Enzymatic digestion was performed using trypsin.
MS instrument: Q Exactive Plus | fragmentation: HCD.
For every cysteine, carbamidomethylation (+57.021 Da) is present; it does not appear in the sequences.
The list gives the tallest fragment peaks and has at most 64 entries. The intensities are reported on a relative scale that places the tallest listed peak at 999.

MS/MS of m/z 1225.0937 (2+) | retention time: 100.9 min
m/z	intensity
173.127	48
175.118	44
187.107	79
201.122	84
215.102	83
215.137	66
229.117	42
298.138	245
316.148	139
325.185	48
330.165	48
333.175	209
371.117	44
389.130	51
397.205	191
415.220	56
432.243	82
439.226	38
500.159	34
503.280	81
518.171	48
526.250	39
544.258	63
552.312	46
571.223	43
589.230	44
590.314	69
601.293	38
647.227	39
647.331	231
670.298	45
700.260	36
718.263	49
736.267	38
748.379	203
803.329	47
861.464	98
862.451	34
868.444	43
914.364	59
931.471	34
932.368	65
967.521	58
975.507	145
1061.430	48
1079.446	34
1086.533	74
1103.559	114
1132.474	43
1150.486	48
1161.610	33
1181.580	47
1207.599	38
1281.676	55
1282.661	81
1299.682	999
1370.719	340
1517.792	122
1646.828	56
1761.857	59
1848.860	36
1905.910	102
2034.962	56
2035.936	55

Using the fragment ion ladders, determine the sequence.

The uncharged mass of the precursor at m/z 1225.0937 (2+) is 2448.173 Da.

Beginning at water plus a proton (19.018), read the y ions from the C-terminus:
y? 333.175: +314.157 = a gap, perhaps K + W, or Q + W
y? 432.243: +99.068 = V
y? 503.280: +71.037 = A
y? 590.314: +87.034 = S
y? 647.331: +57.017 = G
y? 748.379: +101.048 = T
y? 861.464: +113.085 = L/I
y? 975.507: +114.043 = N
y? 1103.559: +128.052 = Q
y? 1299.682: +196.123 = a gap, perhaps P + V
y? 1370.719: +71.037 = A
y? 1517.792: +147.073 = F
y? 1646.828: +129.036 = E
y? 1761.857: +115.029 = perhaps D
y? 1905.910: +144.053 = a gap, perhaps G + S
y? 2034.962: +129.052 = E
End of the y ladder to MH+: 414.22 = residues left unassigned

The b ladder begins at 1.007 (a proton) and is read from the N-terminus:
b2 215.102: +214.095 = a gap, perhaps D + V
b3 316.148: +101.046 = T
b4 415.220: +99.072 = V
b5 544.258: +129.038 = E
b? 1079.446: +535.188 = residues left unassigned
b? 1150.486: +71.040 = A

That gives <gap 214.095>TVE<gap 144.053><gap 115.029>EFA<gap 196.123>QNLTGSAV<gap 314.157>; these steps do not settle the rest. Read L as L or I.

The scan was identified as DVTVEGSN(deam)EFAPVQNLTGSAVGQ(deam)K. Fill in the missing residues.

214.095: DV, 214.095 by calculation
144.053: GS, 144.053 by calculation
115.029: N(deam), 115.027 by calculation
196.123: PV, 196.121 by calculation
314.157: GQ(deam)K, 314.159 by calculation
Calculated mass 2448.166 Da; observed 2448.173 Da.

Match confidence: 99%
Peak assignments: 173.127 (int(VT-CO)), 187.107 (a2), 201.122 (int(VT)), 215.102 (b2), 215.137 (int(LT)), 229.117 (int(VE)), 298.138 (b3-H2O), 316.148 (b3), 325.185 (int(PVQ)), 330.165 (int(TVE)), 333.175 (y3), 389.130 (int(EGSN(deam))), 397.205 (b4-H2O), 415.220 (b4), 432.243 (y4), 439.226 (int(PVQN)), 503.280 (y5), 526.250 (b5-H2O), 544.258 (b5), 552.312 (int(PVQNL)), 590.314 (y6), 647.331 (y7), 670.298 (b7-H2O), 748.379 (y8), 861.464 (y9), 914.364 (b9-H2O), 975.507 (y10), 1061.430 (b10-H2O), 1079.446 (b10), 1086.533 (y11-NH3), 1103.559 (y11), 1132.474 (b11-H2O), 1150.486 (b11), 1281.676 (y13-H2O), 1282.661 (y13-NH3), 1299.682 (y13), 1370.719 (y14), 1517.792 (y15), 1646.828 (y16), 1761.857 (y17), 1905.910 (y19), 2034.962 (y20)